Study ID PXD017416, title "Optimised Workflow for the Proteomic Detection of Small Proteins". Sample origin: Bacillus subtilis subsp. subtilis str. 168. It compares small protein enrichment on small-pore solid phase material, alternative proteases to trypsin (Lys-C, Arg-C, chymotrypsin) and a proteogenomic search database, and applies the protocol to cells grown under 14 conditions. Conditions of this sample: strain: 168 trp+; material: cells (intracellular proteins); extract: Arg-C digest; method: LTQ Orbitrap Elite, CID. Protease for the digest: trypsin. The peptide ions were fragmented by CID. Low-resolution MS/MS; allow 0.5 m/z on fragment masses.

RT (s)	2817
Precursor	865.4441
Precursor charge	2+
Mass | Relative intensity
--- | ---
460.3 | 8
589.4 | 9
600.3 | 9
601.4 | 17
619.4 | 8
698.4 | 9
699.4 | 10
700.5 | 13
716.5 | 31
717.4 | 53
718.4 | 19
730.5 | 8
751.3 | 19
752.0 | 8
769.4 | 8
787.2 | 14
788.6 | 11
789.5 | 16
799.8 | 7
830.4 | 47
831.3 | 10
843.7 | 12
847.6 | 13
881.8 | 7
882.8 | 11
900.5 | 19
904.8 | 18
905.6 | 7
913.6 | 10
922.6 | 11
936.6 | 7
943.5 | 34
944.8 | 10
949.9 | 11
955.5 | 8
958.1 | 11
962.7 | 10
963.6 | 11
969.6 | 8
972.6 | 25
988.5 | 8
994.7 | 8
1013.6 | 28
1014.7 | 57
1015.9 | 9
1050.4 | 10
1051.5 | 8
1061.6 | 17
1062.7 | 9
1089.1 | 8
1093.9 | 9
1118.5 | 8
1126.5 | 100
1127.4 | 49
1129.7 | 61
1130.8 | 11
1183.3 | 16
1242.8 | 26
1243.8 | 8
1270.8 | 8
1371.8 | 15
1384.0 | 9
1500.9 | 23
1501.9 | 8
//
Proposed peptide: TKEEIDALIQELGDR
Match confidence: firm
Competing matches: none
Monoisotopic mass: 1728.8894 Da | Precursor mass error: -9.1 ppm | Intensity explained: 49% | Bonds covered: 10 of 14 | Protein: Probable glycine dehydrogenase (decarboxylating) subunit 1 (gcvPA, P54376) | Organism: Bacillus subtilis | Neutral mass: 1728.874 Da | Stretches of unproven order: T1-K2, L12-R15
Assigned peaks:
ion	m/z
y4	460.3
y5	589.4
b5	601.4
b6-H2O	698.4
y6-H2O or b6-NH3	699.4
y6-NH3	700.5
b6	716.5
y6	717.4
y6 isotope	718.4
b7-H2O	769.4
y7	830.4
y7 isotope	831.3
b8	900.5
y8	943.5
b9	1013.6
y9	1014.7
y9 isotope	1015.9
y10	1129.7
y10 isotope	1130.8
y11	1242.8
y11 isotope	1243.8
b11	1270.8
y12	1371.8
y13	1500.9
y13 isotope	1501.9